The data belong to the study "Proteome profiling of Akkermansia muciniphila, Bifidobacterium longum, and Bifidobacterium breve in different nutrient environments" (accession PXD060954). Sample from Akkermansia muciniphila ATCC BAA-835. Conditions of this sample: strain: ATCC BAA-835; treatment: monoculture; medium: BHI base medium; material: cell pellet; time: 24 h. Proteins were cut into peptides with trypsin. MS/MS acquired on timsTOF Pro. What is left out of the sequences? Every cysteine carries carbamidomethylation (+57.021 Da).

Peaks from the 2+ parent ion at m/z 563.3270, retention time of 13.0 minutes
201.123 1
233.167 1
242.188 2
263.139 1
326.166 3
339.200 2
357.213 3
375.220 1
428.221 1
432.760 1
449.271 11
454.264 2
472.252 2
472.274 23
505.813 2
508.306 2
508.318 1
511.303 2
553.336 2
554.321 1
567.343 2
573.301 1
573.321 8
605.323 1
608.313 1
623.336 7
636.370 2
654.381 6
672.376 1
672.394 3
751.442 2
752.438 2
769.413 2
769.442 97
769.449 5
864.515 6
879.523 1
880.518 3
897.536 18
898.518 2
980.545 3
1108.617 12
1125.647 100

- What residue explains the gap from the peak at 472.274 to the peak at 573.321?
  The gap is 101.047, which matches threonine (T), residue mass 101.048.

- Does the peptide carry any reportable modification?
  No reportable modification.

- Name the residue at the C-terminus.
  Lysine, symbol K.

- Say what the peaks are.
  y3 = 375.220; y4 = 472.274; y5 = 573.321; y6 = 672.394; y7 = 769.449; y8 = 897.536; y8++ = 449.271; y9++ = 505.813; b3 = 357.213; b4 = 454.264; b5 = 553.336; b6 = 654.381; b7 = 751.442; b8 = 864.515; b8++ = 432.760; y8-H2O = 879.523; y8-NH3 = 880.518; b3-H2O = 339.200; b6-H2O = 636.370; a2 = 201.123; precursor-H2O++ = 554.321; precursor = 1125.647; internal PVTPLD = 623.336

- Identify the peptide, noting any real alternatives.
  DLKPVTPLDK
Estimated probability: 99%
Next best: none close